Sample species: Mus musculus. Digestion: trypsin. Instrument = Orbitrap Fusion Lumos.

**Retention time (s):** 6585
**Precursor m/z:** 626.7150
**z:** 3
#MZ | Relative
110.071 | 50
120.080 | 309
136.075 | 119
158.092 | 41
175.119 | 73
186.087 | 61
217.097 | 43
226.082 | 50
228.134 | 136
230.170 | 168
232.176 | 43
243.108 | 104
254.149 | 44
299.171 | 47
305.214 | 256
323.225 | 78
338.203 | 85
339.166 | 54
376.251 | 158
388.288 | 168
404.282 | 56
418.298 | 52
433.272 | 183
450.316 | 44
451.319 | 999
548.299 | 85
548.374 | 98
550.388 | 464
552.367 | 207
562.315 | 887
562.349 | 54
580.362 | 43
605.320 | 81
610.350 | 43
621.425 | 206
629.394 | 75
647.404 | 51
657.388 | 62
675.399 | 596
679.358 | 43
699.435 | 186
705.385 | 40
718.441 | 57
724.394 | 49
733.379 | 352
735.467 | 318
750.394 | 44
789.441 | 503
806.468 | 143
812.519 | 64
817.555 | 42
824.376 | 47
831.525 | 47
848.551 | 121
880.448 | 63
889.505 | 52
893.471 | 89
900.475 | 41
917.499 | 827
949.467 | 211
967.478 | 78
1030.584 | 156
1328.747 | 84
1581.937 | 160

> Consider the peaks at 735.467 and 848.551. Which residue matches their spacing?
The gap comes to 113.084. The residue that fits is leucine or isoleucine (L/I), residue mass 113.084.

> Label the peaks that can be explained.
451.319: y1 | 550.388: y2 | 621.425: y3 | 735.467: y4 | 848.551: y5 | 376.251: b1 | 433.272: b2 | 562.315: b3 | 675.399: b4 | 789.441: b5 | 917.499: b6 | 1030.584: b7 | 1328.747: b10 | 718.441: y4-NH3 | 831.525: y5-NH3 | 657.388: b4-H2O | 900.475: b6-NH3 | 647.404: a4 | 889.505: a6 | 158.092: internal-NA-CO | 186.087: internal-NA | 228.134: internal-LN | 243.108: internal-NQ | 299.171: internal-LNA | 305.214: intact tag

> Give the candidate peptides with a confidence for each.
[+304.2071]-AGELNQLLNAVK[+304.2071] (0.99)

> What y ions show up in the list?
y1, y2, y3, y4 and y5.

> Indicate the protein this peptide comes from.
Thyroid hormone receptor interactor 11 (Trip11, B2RY51), residues 1519 to 1530.